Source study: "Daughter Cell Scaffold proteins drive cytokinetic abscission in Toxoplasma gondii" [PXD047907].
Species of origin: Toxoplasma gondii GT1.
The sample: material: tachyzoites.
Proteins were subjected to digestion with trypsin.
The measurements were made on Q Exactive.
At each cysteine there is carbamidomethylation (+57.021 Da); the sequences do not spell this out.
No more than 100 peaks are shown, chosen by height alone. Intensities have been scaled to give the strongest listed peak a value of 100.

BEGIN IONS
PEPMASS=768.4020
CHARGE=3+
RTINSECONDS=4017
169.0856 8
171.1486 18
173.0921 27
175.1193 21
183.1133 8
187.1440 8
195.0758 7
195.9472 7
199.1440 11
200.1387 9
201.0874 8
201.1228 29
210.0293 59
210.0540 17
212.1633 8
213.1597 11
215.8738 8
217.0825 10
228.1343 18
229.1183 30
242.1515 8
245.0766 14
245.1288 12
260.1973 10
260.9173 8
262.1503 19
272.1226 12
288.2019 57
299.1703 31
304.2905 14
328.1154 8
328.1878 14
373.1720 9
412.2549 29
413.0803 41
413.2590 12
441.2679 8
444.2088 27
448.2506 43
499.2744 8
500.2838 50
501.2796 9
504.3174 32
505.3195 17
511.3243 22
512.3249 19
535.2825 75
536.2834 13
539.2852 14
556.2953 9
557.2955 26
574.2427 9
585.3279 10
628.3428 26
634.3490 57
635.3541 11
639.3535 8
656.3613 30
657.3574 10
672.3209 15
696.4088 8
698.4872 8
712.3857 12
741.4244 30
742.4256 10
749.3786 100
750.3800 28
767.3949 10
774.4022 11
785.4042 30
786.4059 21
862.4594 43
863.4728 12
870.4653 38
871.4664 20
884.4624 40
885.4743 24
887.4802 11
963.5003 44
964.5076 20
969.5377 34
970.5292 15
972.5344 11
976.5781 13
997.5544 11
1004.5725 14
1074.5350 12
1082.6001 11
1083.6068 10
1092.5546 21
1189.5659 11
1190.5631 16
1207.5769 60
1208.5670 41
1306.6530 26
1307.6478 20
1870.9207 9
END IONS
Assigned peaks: y7 at 749.38; y5 at 535.28; y11 at 1207.58; y6 at 634.35; y9 at 963.50; y8 at 862.46; y4 at 448.25; b9 at 884.46; b8 at 785.40; VE internal at 229.12; b7 at 656.36; VE-CO internal at 201.12; y7 isotope at 750.38; b2 at 173.09; b5 at 444.21; b6 at 557.30; y12 at 1306.65; y10 at 1092.55; b8 isotope at 786.41; y1 at 175.12; y12 isotope at 1307.65; y9 isotope at 964.51; y2 at 262.15; y11-NH3 at 1190.56; b6-H2O at 539.29; DE internal at 245.08; VEV internal at 328.19; y5 isotope at 536.28; AAE internal at 272.12; y10-H2O at 1074.54; y11-H2O at 1189.57; b10 at 997.55; y6 isotope at 635.35; IV internal at 213.16; DE-CO internal at 217.08; b4 at 373.17; AE internal at 201.09; IVEV internal at 441.27
Potential peptides:
1) TAAEAIVEVLVDETLDVSSVSR (0.99)
PTMs: none | Formula: C98H167N25O38 | Monoisotopic mass: 2302.1904 Da | Precursor error: -2.7 ppm | Backbone bonds with an ion: 18 of 21 | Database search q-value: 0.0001 | Protein match: Thioredoxin domain-containing protein (TGGT1_269950, S7V464) | Protein positions: 790-811 | Species: Toxoplasma gondii | Stretches of unproven order: T1-A2, A3-E4, S19-V20